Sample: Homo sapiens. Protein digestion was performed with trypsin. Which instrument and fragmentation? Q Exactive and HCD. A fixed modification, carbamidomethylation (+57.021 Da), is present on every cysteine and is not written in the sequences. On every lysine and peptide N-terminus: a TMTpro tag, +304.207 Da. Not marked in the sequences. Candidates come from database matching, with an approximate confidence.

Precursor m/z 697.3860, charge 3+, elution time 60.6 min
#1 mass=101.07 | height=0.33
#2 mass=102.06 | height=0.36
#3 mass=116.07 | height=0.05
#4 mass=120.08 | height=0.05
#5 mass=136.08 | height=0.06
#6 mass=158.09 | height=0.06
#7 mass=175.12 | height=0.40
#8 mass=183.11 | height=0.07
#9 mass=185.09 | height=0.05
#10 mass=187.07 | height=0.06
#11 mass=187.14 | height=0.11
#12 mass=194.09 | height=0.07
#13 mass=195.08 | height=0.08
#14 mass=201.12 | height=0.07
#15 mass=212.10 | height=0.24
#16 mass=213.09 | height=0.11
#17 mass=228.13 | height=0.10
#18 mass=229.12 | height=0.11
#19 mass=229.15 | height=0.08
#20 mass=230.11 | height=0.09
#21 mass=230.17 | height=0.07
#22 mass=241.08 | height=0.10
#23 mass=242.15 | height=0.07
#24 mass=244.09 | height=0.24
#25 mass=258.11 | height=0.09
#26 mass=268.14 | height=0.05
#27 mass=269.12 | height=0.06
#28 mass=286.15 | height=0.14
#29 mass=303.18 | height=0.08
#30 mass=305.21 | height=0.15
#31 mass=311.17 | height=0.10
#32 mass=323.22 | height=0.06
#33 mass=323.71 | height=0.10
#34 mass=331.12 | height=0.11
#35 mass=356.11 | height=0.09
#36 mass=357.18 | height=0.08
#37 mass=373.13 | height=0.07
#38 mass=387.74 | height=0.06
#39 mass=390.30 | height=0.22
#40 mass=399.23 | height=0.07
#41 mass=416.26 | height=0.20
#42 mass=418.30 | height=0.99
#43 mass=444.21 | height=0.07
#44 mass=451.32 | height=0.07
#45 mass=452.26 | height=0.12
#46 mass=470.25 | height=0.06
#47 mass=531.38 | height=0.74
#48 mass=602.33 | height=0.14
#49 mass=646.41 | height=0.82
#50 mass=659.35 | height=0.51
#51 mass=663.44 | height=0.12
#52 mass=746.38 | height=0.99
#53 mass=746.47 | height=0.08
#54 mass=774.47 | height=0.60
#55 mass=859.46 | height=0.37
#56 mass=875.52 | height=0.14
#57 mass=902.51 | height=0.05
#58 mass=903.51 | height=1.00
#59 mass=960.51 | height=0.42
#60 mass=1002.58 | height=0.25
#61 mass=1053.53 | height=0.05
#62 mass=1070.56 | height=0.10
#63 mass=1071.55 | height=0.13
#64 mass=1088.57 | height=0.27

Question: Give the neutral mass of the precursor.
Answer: The expression (m/z − 1.00728) × 3 evaluates to 2089.136 Da.

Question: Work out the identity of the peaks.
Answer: 101.07 = immonium Q; 102.06 = immonium E; 158.09 = y1-NH3; 175.12 = y1; 183.11 = LS-H2O internal; 187.07 = GE internal; 201.12 = LS internal; 212.10 = QT-H2O internal; 228.13 = VQ internal; 229.12 = ID internal; 230.11 = QT internal; 242.15 = LQ internal; 244.09 = DQ internal; 258.11 = QE internal; 286.15 = y2-NH3; 303.18 = y2; 305.21 = intact tag; 331.12 = SGGE internal; 357.18 = IDQ internal; 373.13 = DQE internal; 390.30 = a1; 399.23 = y3-NH3; 416.26 = y3; 418.30 = b1; 531.38 = b2; 602.33 = y5; 646.41 = b3; 659.35 = y6; 746.38 = y7; 746.47 = a4; 774.47 = b4; 859.46 = y8; 875.52 = a5; 903.51 = b5; 960.51 = y9; 1002.58 = b6; 1070.56 = y10-H2O; 1071.55 = y10-NH3; 1088.57 = y10

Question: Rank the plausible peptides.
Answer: IIDQEVQTLSGGELQR, 99%

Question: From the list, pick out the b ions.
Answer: b1, b2, b3, b4, b5 and b6.